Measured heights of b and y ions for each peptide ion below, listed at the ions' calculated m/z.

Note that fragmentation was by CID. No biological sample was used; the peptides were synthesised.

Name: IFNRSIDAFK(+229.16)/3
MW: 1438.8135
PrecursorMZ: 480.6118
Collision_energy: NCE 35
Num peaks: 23
261.160 8 b2
262.176 27 y2++
297.694 9 y3++
309.672 3 b5++
355.208 8 y4++
366.214 6 b6++
375.203 7 b3
376.276 100 y1
411.750 4 y5++
423.727 45 b7++
455.266 6 y6++
459.246 52 b8++
523.344 68 y2
531.304 3 b4
533.316 37 y7++
590.338 70 y8++
594.381 17 y3
618.336 5 b5
663.872 27 y9++
709.408 17 y4
731.420 15 b6
846.447 7 b7
917.484 13 b8

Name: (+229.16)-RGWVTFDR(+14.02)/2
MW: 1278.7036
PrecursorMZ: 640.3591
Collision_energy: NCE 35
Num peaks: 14
189.135 19 y1
386.271 9 b1
415.248 1 b5++
451.230 1 y3
488.782 1 b6++
546.295 33 b7++
552.278 5 y4
629.372 1 b3
651.346 1 y5
728.440 2 b4
837.425 1 y6
894.447 17 y7
976.557 2 b6
1091.583 100 b7

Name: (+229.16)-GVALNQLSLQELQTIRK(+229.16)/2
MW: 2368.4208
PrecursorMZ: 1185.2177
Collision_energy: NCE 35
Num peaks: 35
376.276 31 y1
386.260 15 b2
457.297 23 b3
532.377 23 y2
570.381 31 b4
645.461 8 y3
684.424 31 b5
746.509 38 y4
812.483 54 b6
843.509 31 y12++
874.567 23 y5
900.531 23 y13++
925.567 62 b7
957.073 54 y14++
987.651 62 y6
992.591 23 y15++
997.583 54 b16++
1012.599 100 b8
1116.694 38 y7
1125.683 69 b9
1244.752 54 y8
1253.741 46 b10
1357.836 31 y9
1382.784 69 b11
1444.869 85 y10
1495.868 31 b12
1557.953 46 y11
1623.927 38 b13
1686.011 38 y12
1724.974 8 b14
1800.054 62 y13
1838.058 23 b15
1913.138 23 y14
1984.175 23 y15
1994.160 31 b16

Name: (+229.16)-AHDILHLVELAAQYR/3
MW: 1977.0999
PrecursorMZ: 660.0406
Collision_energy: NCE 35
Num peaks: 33
277.150 2 b3++
301.207 4 b1
333.692 8 b4++
338.182 9 y2
390.234 4 b5++
425.725 1 y7++
438.266 2 b2
458.764 97 b6++
466.241 12 y3
475.259 10 y8++
515.306 71 b7++
531.801 6 y9++
537.278 36 y4
553.293 44 b3
564.840 50 b8++
600.330 21 y10++
608.315 47 y5
629.361 100 b9++
666.377 13 b4
685.903 29 b10++
713.414 22 y12++
721.399 78 y6
756.940 14 b12++
770.928 2 y13++
779.461 51 b5
820.970 19 b13++
839.457 2 y14++
850.442 57 y7
902.501 13 b14++
916.520 5 b6
949.510 72 y8
1062.594 29 y9
1199.653 4 y10

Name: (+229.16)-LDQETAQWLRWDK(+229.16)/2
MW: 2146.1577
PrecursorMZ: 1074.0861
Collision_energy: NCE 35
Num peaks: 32
343.254 3 b1
376.276 33 y1
458.281 30 b2
491.303 3 y2
586.340 5 b3
666.375 1 y8++
677.382 8 y3
715.382 12 b4
716.899 9 y9++
735.899 5 b10++
781.420 2 y10++
816.430 9 b5
828.938 4 b11++
833.483 8 y4
845.449 73 y11++
886.452 100 b12++
887.467 30 b6
902.963 8 y12++
946.567 6 y5
1015.526 14 b7
1132.646 7 y6
1201.605 6 b8
1260.705 5 y7
1314.689 17 b9
1331.742 6 y8
1432.790 10 y9
1470.790 5 b10
1561.832 3 y10
1656.870 2 b11
1689.891 11 y11
1771.896 30 b12
1804.918 3 y12

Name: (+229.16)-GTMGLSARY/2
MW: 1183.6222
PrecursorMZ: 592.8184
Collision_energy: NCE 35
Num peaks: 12
287.192 5 b1
388.239 15 b2
496.251 5 y4
502.281 100 b8++
519.280 10 b3
576.301 25 b4
666.357 15 y6
689.385 45 b5
776.417 35 b6
797.397 15 y7
847.455 30 b7
898.445 10 y8

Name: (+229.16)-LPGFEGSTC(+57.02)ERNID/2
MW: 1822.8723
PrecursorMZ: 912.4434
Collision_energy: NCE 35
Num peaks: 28
343.254 35 b1
440.307 1 b2
497.328 2 b3
517.273 7 y4
526.227 1 y9++
590.749 2 y10++
644.397 5 b4
646.315 3 y5
664.283 2 y11++
692.794 2 y12++
732.361 22 b11++
741.320 18 y13++
773.440 21 b5
789.383 30 b12++
806.346 6 y6
830.461 6 b6
845.925 56 b13++
917.493 2 b7
994.426 4 y8
1018.541 4 b8
1051.447 29 y9
1178.571 2 b9
1180.490 6 y10
1307.614 7 b10
1327.558 3 y11
1384.580 4 y12
1463.715 6 b11
1481.633 100 y13

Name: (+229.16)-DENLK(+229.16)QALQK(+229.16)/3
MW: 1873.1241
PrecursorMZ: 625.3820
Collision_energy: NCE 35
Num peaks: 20
345.197 22 b1
376.276 26 y1
474.240 16 b2
504.334 29 y2
529.816 50 b5++
587.390 21 y6++
588.283 16 b3
593.845 100 b6++
617.418 23 y3
629.364 24 b7++
643.932 5 y7++
685.906 47 b8++
688.456 28 y4
701.367 41 b4
749.935 41 b9++
765.474 44 y9++
816.514 16 y5
1058.625 3 b5
1186.683 1 b6
1370.804 2 b8

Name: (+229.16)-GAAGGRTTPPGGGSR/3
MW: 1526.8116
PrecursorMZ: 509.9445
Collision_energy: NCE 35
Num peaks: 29
175.119 9 y1
265.638 12 y6++
287.192 3 b1
314.164 50 y7++
350.209 56 b6++
358.229 12 b2
364.688 3 y8++
376.194 6 y4
400.732 9 b7++
415.212 9 y9++
429.266 47 b3
433.215 38 y5
451.256 44 b8++
486.287 22 b4
493.262 9 y10++
499.783 16 b9++
530.268 47 y6
543.309 22 b5
548.309 6 b10++
550.284 6 y12++
576.820 19 b11++
585.802 9 y13++
605.331 28 b12++
621.321 12 y14++
627.321 100 y7
633.841 50 b13++
677.357 81 b14++
728.369 19 y8
829.416 34 y9

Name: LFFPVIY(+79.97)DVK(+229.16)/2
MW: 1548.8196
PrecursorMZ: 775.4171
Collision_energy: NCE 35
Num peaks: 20
261.160 2 b2
376.276 17 y1
408.228 2 b3
473.746 5 y5++
475.344 4 y2
505.281 2 b4
523.280 3 y6++
571.807 100 y7++
590.371 5 y3
604.349 5 b5
645.341 37 y8++
717.433 12 b6
718.875 7 y9++
833.401 15 y4
946.485 13 y5
960.463 2 b7
1045.553 3 y6
1075.490 2 b8
1142.606 16 y7
1174.558 5 b9

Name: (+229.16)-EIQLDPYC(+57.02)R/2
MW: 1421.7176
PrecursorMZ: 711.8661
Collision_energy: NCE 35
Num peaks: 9
359.213 5 b1
472.297 4 b2
595.266 100 y4
600.355 6 b3
713.440 2 b4
828.466 88 b5
951.435 2 y7
1064.519 3 y8
1088.583 1 b7

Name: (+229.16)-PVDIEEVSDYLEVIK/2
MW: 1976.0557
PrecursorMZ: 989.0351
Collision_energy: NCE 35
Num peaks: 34
327.223 2 b1
359.265 7 y3
426.291 10 b2
440.245 1 y7++
483.761 2 y8++
488.308 11 y4
533.295 2 y9++
541.318 65 b3
597.816 1 y10++
601.392 7 y5
654.402 26 b4
662.338 3 y11++
718.880 5 y12++
764.455 38 y6
776.393 2 y13++
783.445 35 b5
825.927 2 y14++
879.482 6 y7
912.488 75 b6
966.514 20 y8
1011.556 51 b7
1065.583 9 y9
1098.588 16 b8
1194.625 9 y10
1213.615 100 b9
1323.668 8 y11
1376.678 35 b10
1436.752 43 y12
1489.762 18 b11
1551.779 7 y13
1618.805 23 b12
1650.847 3 y14
1717.873 19 b13
1830.957 5 b14

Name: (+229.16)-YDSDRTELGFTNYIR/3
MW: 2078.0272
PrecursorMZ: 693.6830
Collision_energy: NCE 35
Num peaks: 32
288.203 2 y2
393.234 5 b1
433.714 16 b5++
451.266 3 y3
484.238 5 b6++
492.269 3 y8++
508.260 54 b2
548.759 30 b7++
556.790 3 y9++
565.309 6 y4
595.292 8 b3
605.301 14 b8++
607.314 3 y10++
633.812 14 b9++
666.357 17 y5
685.365 35 y11++
707.346 10 b10++
710.319 38 b4
742.878 3 y12++
757.870 5 b11++
786.394 100 y13++
813.425 8 y6
814.891 33 b12++
843.908 11 y14++
866.421 3 b5
870.447 30 y7
896.423 25 b13++
952.965 30 b14++
967.468 2 b6
983.531 25 y8
1112.573 3 y9
1213.621 8 y10